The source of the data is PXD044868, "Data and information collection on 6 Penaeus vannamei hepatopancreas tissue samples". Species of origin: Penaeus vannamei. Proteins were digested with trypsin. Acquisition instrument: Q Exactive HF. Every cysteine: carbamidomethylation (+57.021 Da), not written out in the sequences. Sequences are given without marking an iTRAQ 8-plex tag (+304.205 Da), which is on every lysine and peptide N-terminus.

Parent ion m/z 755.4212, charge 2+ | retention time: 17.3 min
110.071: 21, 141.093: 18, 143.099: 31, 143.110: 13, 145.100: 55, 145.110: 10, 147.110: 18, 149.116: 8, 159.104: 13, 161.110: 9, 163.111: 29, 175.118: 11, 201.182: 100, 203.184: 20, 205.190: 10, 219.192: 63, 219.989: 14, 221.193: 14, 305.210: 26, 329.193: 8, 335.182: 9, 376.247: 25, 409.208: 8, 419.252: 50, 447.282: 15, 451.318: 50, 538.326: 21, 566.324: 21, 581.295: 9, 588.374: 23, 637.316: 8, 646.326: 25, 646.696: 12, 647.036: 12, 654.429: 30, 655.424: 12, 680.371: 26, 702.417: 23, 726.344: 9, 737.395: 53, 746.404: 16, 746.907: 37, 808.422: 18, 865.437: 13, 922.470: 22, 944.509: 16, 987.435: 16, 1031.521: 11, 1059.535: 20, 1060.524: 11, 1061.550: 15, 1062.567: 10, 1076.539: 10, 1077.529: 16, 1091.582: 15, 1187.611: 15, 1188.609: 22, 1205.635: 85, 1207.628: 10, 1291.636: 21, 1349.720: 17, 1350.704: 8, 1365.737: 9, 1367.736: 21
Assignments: 451.318 y1, 588.374 y2, 702.417 y4, 944.509 y6, 1091.582 y7, 419.252 b1, 566.324 b2, 680.371 b3, 808.422 b4, 865.437 b5, 922.470 b6, 1059.535 b7, 538.326 a2, 1031.521 a7, 746.404 precursor-H2O^2+, 746.907 precursor-NH3^2+, 110.071 immonium H, 305.210 tag ion
Matches:
1. NFNQGGHK (99%)
Formula: C52[13C]14H104N20[15N]2O18 | Cleavages seen: 7 of 7 | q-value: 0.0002 | Measured neutral mass: 1508.828 Da